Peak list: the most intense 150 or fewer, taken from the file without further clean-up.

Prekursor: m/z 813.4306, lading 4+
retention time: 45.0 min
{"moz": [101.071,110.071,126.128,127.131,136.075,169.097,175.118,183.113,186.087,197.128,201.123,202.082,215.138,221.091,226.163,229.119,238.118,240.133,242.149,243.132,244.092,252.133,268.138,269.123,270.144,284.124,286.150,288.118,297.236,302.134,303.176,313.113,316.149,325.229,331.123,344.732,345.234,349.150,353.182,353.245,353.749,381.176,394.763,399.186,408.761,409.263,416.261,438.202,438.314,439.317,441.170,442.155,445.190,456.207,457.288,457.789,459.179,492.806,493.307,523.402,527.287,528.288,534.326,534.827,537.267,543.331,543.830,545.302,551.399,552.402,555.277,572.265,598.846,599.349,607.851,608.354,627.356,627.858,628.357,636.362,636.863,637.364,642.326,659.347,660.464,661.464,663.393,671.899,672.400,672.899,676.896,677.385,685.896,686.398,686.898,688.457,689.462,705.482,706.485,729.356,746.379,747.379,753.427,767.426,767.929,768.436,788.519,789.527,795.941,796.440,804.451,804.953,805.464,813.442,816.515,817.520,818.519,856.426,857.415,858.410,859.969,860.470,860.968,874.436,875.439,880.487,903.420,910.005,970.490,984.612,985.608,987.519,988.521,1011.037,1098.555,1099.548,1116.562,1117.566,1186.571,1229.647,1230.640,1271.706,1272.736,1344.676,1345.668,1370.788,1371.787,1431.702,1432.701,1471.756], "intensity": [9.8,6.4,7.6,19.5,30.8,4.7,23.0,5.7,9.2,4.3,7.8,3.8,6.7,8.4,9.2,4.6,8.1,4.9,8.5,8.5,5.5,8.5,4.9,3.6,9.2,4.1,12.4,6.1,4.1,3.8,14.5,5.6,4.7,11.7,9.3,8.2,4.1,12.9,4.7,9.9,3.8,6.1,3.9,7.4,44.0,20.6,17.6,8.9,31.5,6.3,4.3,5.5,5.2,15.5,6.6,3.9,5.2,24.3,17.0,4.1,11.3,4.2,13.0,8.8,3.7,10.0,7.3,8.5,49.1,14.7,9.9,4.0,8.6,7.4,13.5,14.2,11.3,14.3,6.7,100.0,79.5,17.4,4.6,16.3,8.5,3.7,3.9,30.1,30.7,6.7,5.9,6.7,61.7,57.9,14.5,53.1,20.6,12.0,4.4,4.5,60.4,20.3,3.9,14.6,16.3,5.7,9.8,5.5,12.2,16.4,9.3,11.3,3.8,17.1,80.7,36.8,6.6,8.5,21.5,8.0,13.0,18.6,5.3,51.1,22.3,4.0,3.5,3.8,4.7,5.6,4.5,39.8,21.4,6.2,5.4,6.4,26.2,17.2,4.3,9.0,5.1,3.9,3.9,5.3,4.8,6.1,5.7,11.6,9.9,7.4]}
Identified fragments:
  101.071 immonium Q
  110.071 immonium H
  136.075 immonium Y
  175.118 y1
  252.133 PAT-H2O internal
  270.144 PAT internal
  284.124 ATE-H2O internal
  286.150 y2-NH3
  288.118 TEG internal
  302.134 ATE internal
  303.176 y2
  313.113 SNE-H2O internal
  316.149 SDL internal
  331.123 SNE internal
  349.150 YGQ internal
  399.186 PATE internal
  416.261 y3
  445.190 SDLE internal
  456.207 PATEG internal
  459.179 QSNE internal
  527.287 y4-H2O
  528.288 y4-H2O iso1
  545.302 y4
  555.277 PATEGV internal
  659.347 y5
  729.356 y6-NH3
  746.379 y6
  747.379 y6 iso1
  856.426 y7-H2O
  857.415 y7-NH3
  874.436 y7
  875.439 y7 iso1
  970.490 y8-NH3
  987.519 y8
  988.521 y8 iso1
  1098.555 y9-H2O
  1099.548 y9-H2O iso1
  1116.562 y9
  1117.566 y9 iso1
  1229.647 y10
  1230.640 y10 iso1
  1344.676 y11
  1345.668 y11 iso1
  1431.702 y12
  1432.701 y12 iso1
ID: ARVLIHQPATEGVYGQVSDLEIQSNEIQR
Chance of being right: 0.90
Runners-up: n/a
Share of listed intensity explained: 30% | Taxon: Actinosynnema pretiosum | Measured neutral mass: 3249.693 Da | Peptide ends: one end was not made by the enzyme | Order not shown by the fragments: A1-V17

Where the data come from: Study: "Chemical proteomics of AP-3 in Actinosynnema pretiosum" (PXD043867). The sample comes from Actinosynnema pretiosum. The study asks which proteins of the ansamitocin P-3 (AP-3) producer Actinosynnema pretiosum bind its own product. Cell lysates were photo-crosslinked with an AP-3-derived diazirine-alkyne probe (QG-YNE) or a control probe lacking AP-3 (dead-YNE), enriched on streptavidin, and compared by TMT 2-plex in three assays with different UV exposure times. Recorded for this sample: strain: ATCC 31280; material: mycelium cell lysate; genotype: wild type; extract: photoaffinity probe pull-down, streptavidin enrichment; tmt mix: dead-YNE control probe (126) and QG-YNE AP-3 probe (127). Protease for the digest: trypsin. The mass spectrometer used was Orbitrap Fusion Lumos, with HCD as the fragmentation method.